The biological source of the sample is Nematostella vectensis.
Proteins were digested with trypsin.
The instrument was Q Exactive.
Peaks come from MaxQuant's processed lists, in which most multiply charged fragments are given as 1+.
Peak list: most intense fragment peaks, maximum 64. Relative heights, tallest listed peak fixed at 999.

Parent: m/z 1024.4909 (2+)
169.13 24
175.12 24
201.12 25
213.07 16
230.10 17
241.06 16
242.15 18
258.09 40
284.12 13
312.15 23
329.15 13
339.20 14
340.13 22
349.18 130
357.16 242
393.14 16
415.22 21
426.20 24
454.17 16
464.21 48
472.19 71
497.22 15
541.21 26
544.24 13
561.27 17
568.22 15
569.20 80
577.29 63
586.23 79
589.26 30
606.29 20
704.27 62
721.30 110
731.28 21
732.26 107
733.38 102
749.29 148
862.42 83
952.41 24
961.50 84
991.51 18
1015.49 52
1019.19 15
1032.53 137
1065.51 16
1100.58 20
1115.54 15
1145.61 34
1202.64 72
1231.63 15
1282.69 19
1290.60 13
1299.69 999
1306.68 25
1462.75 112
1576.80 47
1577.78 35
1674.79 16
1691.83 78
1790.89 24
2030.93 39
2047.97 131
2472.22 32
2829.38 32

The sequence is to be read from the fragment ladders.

Precursor at m/z 1024.4909 and 2+, hence neutral mass 2046.967 Da.

The y-ion series, read from the C-terminus, with a start of 19.018 (water plus a proton):
y1 175.12: +156.10 = R
y3 349.18: +174.06 = perhaps S + S
y4 464.21: +115.03 = D
y5 577.29: +113.08 = L/I
y(n) 733.38: +156.09 = a gap that may be R, or G + V (this step gives no order)
y(n) 862.42: +129.04 = E
y(n) 961.50: +99.08 = V
y(n) 1032.53: +71.03 = A
y(n) 1145.61: +113.08 = L/I
y(n) 1202.64: +57.03 = G
y(n) 1299.69: +97.05 = P
y(n) 1462.75: +163.06 = Y
y(n) 1576.80: +114.05 = N
y(n) 1691.83: +115.03 = D
y(n) 1790.89: +99.06 = V
From the last y ion to the whole peptide (MH+): 257.08 = a gap that may be C(+57.02) + P, or E + Q (this step gives no order)

In the b series, reading runs from the N-terminus and begins at a proton (1.007):
b2 258.09: +257.08 = a gap that may be C(+57.02) + P, or E + Q (this step gives no order)
b3 357.16: +99.07 = V
b4 472.19: +115.03 = D
b5 586.23: +114.04 = N
b6 749.29: +163.06 = Y

From these steps alone: [gap 257.08]VDNYPGLAVE[gap 156.09]LD[gap 174.06]R. Read L as L or I.

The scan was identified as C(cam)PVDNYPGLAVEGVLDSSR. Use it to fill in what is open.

C(cam)P accounts for the 257.08 gap (calc. 257.083).
GV accounts for the 156.09 gap (calc. 156.090).
SS accounts for the 174.06 gap (calc. 174.064).
Calculated mass 2046.968 Da; observed 2046.967 Da.

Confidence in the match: 99%
Assignments:
ion	m/z
y1	175.12
a2	230.10
GLA internal	242.15
b2	258.09
PVD internal	312.15
VDN internal	329.15
PGLA internal	339.20
y3	349.18
b3	357.16
DNY internal	393.14
VLDS internal	415.22
PVDN internal	426.20
b4-H2O	454.17
y4	464.21
b4	472.19
b5-H2O	568.22
b5-NH3	569.20
y5	577.29
b5	586.23
PVDNY internal	589.26
a6	721.30
b6-H2O	731.28
b6-NH3	732.26
y7	733.38
b6	749.29
y8	862.42
y9	961.50
p-H2O^2+	1015.49
y10	1032.53
y11	1145.61
y12	1202.64
y13	1299.69
y14	1462.75
y15	1576.80
y16-NH3	1674.79
y16	1691.83
y17	1790.89
p	2047.97